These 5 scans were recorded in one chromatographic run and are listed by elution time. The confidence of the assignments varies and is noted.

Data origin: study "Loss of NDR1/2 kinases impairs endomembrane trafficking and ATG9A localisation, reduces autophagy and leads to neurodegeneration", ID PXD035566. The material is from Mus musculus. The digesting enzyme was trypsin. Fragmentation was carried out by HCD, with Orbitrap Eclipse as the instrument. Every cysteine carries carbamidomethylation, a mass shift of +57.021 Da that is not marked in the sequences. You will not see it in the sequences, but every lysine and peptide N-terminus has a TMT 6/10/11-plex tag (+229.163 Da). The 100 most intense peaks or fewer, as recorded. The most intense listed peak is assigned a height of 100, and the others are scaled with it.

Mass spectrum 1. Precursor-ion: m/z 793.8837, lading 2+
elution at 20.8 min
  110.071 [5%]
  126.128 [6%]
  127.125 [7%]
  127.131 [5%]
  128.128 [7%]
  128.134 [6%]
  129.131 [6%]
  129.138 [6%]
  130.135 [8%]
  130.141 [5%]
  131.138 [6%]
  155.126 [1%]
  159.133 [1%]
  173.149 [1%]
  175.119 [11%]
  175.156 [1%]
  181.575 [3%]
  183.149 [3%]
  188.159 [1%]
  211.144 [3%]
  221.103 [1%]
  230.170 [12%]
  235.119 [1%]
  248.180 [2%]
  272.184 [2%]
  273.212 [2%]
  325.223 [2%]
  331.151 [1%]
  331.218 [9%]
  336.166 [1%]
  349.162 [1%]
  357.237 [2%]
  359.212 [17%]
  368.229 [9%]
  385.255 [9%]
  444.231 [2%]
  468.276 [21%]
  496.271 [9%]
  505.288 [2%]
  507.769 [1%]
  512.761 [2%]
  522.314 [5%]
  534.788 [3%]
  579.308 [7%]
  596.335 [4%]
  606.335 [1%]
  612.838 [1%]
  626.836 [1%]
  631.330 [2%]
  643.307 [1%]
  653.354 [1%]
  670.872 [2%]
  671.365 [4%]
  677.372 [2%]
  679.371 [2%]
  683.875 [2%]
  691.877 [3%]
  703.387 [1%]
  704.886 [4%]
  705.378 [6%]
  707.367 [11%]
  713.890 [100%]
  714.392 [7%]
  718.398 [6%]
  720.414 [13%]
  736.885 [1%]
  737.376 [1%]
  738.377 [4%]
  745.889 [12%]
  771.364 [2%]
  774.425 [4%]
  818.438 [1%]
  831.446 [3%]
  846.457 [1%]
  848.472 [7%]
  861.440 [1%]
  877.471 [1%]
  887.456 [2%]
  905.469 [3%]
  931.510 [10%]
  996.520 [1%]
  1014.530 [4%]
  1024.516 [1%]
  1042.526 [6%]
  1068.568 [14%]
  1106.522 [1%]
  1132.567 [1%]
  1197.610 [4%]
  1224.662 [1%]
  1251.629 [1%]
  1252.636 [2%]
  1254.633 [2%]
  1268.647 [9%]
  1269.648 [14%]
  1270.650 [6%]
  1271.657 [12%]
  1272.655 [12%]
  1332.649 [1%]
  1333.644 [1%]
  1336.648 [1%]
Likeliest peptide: none found

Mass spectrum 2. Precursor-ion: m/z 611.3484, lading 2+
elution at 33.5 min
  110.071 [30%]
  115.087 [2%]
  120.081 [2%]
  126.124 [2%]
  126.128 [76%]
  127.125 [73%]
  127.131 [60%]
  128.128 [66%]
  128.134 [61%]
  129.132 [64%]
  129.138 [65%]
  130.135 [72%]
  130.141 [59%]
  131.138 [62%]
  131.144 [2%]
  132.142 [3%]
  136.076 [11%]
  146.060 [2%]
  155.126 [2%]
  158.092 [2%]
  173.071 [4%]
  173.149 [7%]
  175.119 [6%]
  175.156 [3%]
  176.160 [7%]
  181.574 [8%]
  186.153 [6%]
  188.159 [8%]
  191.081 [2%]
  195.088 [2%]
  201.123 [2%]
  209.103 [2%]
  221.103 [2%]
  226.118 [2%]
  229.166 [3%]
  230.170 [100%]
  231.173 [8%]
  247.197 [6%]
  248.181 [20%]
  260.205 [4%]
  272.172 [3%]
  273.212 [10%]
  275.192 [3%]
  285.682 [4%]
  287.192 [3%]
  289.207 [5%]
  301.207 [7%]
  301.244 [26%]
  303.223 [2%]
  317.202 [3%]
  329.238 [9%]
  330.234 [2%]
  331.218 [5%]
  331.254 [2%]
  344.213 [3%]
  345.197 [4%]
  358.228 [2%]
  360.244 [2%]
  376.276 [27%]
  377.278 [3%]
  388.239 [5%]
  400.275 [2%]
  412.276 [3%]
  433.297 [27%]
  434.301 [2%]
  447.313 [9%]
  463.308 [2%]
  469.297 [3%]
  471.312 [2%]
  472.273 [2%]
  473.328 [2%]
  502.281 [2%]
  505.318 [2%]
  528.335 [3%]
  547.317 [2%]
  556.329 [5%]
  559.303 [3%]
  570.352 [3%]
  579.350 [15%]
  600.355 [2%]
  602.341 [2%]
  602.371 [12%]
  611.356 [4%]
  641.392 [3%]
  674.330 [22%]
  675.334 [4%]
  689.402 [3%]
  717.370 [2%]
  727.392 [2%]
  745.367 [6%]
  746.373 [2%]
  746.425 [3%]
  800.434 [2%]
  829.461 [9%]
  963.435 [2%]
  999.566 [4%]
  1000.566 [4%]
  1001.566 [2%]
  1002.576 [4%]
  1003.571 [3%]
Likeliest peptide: VM[+15.9949]GSPEK (prob. 0.90)
Annotation:
376.28,y1 +K
505.32,y2 +E
602.37,y3 +P
689.40,y4 +S
746.43,y5 +G
329.24,b1 +V
829.46,y6-64
412.28,b2-64
469.30,b3-64
556.33,b4-64
301.24,a1
579.35,precursor-64^2+
602.34,precursor-18^2+
230.17,intact tag
126.12,reporter ion
126.13,reporter ion
127.13,reporter ion
127.13,reporter ion
128.13,reporter ion
128.13,reporter ion
129.13,reporter ion
129.14,reporter ion
130.14,reporter ion
130.14,reporter ion
131.14,reporter ion
131.14,reporter ion
132.14,reporter ion isotope
231.17,intact tag isotope
377.28,y1 isotope

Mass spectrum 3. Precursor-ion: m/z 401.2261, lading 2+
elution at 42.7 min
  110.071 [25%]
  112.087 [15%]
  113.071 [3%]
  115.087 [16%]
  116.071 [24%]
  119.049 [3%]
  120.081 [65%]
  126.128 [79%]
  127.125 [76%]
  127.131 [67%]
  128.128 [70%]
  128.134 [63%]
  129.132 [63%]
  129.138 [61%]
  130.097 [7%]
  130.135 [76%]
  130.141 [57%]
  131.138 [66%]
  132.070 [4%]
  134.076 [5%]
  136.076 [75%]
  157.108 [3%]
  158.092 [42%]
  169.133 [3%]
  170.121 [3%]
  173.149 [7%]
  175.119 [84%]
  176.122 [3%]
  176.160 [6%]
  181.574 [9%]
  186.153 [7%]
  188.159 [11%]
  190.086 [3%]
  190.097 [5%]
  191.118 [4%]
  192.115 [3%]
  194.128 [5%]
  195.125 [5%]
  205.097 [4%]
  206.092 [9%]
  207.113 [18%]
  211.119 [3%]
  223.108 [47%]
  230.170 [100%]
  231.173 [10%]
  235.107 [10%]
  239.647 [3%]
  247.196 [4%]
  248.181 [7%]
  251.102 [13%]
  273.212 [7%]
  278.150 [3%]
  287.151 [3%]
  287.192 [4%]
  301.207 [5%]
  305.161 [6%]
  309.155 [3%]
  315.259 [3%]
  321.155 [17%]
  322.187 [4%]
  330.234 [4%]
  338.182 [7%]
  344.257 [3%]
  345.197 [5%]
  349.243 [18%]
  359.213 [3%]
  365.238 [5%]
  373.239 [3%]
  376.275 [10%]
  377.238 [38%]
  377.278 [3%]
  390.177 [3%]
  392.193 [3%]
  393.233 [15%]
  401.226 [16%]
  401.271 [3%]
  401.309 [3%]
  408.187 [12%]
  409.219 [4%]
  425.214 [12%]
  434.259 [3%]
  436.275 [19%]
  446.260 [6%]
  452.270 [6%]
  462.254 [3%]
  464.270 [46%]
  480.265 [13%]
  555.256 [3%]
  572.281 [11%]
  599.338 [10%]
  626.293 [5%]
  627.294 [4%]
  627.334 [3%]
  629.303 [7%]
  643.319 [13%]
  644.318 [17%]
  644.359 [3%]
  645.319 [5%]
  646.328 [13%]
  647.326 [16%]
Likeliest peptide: unassigned

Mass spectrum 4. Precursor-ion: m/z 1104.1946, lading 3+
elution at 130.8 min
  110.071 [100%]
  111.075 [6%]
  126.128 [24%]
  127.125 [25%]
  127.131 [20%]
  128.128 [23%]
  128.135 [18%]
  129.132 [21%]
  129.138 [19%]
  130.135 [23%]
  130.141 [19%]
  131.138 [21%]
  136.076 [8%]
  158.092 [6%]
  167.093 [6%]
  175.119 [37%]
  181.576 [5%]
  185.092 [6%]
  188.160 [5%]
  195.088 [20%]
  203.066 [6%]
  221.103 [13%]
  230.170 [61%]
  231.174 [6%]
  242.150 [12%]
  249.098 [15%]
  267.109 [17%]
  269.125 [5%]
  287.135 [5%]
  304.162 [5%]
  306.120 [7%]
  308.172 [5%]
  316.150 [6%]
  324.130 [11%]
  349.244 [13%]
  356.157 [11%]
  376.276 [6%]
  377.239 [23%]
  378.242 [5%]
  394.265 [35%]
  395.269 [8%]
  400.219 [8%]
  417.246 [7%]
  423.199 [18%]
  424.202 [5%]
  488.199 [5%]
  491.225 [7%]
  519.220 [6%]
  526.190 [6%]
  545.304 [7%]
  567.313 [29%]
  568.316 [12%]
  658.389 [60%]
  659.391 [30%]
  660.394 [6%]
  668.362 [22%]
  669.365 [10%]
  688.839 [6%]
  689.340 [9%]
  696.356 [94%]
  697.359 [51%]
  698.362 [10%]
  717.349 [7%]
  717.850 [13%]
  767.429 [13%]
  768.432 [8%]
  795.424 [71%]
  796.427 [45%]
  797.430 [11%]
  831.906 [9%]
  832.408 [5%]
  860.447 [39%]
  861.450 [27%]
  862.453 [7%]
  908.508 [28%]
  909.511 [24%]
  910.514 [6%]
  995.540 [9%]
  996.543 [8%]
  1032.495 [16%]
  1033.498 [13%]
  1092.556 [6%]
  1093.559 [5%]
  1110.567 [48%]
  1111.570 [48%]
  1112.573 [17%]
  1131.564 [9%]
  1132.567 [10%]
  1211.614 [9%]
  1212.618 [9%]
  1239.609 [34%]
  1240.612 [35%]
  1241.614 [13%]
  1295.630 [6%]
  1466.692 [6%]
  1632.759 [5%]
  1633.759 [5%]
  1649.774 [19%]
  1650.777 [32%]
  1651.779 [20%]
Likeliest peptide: no peptide assigned

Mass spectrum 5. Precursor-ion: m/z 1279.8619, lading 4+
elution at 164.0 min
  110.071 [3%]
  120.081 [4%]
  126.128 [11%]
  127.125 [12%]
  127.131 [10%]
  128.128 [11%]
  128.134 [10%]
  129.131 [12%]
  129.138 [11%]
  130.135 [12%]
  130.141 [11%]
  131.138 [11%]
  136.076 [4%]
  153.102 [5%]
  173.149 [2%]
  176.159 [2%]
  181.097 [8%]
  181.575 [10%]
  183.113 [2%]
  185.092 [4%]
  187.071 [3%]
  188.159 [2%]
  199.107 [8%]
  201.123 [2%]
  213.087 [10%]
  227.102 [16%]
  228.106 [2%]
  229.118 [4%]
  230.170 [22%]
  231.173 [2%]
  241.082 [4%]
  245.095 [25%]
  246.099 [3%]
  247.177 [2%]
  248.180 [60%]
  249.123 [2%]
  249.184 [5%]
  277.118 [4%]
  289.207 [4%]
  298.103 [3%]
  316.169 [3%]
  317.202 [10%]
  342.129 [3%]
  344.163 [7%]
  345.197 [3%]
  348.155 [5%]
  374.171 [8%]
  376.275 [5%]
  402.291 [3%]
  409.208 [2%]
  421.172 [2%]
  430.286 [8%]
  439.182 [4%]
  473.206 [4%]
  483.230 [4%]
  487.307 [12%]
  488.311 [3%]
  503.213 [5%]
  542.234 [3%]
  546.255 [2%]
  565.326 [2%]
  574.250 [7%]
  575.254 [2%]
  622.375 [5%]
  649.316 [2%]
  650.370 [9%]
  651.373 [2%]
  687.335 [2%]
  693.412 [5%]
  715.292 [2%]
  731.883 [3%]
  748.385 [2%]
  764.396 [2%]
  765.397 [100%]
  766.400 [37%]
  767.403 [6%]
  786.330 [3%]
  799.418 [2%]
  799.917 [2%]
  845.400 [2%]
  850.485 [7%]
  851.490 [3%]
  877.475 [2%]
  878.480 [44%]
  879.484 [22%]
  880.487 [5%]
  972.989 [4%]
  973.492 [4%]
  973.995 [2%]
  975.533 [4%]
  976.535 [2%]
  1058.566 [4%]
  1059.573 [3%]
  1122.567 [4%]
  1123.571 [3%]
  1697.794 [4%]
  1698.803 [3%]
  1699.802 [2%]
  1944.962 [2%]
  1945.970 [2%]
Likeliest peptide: unidentified